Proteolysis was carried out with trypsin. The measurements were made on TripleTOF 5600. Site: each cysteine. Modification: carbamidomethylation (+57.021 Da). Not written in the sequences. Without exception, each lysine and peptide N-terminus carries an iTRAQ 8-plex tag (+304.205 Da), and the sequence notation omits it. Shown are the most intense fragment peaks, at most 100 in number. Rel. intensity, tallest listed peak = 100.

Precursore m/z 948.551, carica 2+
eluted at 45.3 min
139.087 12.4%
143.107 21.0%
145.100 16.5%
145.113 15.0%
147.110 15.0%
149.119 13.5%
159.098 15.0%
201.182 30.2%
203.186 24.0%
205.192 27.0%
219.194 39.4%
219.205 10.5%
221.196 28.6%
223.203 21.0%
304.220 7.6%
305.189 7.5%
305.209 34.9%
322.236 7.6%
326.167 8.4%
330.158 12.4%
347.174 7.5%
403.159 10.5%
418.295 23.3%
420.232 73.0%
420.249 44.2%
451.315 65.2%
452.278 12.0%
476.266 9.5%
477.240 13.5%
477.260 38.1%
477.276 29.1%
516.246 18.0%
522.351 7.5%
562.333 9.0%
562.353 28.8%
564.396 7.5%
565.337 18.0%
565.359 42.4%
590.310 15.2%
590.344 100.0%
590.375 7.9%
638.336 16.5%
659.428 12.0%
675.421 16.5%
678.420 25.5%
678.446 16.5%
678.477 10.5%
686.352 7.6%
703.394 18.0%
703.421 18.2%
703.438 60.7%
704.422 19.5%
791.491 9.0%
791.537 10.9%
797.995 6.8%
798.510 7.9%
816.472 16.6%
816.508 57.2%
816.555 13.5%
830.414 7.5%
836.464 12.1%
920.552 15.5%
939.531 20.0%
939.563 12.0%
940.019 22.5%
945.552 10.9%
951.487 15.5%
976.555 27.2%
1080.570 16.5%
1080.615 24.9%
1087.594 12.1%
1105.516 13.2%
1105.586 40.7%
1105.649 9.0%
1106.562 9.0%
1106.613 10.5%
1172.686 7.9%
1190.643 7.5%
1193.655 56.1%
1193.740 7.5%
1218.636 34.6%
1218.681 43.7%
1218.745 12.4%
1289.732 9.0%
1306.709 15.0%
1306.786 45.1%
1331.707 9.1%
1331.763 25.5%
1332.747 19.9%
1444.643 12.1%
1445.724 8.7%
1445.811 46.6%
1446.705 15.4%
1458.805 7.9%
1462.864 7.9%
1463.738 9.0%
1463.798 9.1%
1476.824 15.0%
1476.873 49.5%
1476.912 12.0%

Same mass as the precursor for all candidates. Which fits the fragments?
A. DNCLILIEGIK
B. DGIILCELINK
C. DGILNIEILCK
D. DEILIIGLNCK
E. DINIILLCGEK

B; DGIILCELINK. b and y ions matched to peaks: 5 for A, 17 for B, 9 for C, 4 for D and 4 for E.

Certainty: 99%
Labelled peaks: b3 = 590.344, b1 = 420.232, y1 = 451.315, b5 = 816.508, y10 = 1476.873, b10 = 1445.811, y8 = 1306.786, b8 = 1218.681, y2 = 565.359, b7 = 1105.586, b2 = 477.260, a3 = 562.353, b6 = 976.555, b9 = 1331.763, y6 = 1080.615, b4 = 703.421, internal ILCE = 516.246, y3 = 678.446, b7-H2O = 1087.594, y5-NH3^2+ = 452.278, prec-H2O^2+ = 939.563, y4 = 791.537, y8-NH3 = 1289.732, b5-H2O = 798.510